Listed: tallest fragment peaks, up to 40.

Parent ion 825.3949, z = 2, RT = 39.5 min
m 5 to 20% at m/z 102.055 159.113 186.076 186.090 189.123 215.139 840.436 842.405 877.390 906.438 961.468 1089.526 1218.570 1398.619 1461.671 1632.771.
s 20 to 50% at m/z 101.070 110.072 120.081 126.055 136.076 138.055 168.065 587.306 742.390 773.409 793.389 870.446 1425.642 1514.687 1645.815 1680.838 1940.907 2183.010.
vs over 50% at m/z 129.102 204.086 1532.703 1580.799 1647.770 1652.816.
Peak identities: 189.123 -> y2, 877.390 -> y9, 773.409 -> b7, 961.468 -> b9, 1089.526 -> b11, 1218.570 -> b12, 1461.671 -> b14, 1532.703 -> b15, 1514.687 -> b15-H2O, 159.113 -> a2, 102.055 -> immonium E
Call: SVKEDTLSTGAEENAV
Reliability: fairly high, 90%
PTMs: none; Error: -2.4 ppm; Cleavages seen: 6 of 15; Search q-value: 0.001; Observed mass: 1648.775 Da; Order not shown by the fragments: S1-L7, S8-T9, G10-A11, E13-N14

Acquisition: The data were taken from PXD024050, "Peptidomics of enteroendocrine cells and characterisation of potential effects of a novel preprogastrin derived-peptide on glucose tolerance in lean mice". The sample was sourced from Mus musculus. Protease treatment was omitted before the peptides were measured. The instrument used was Q Exactive.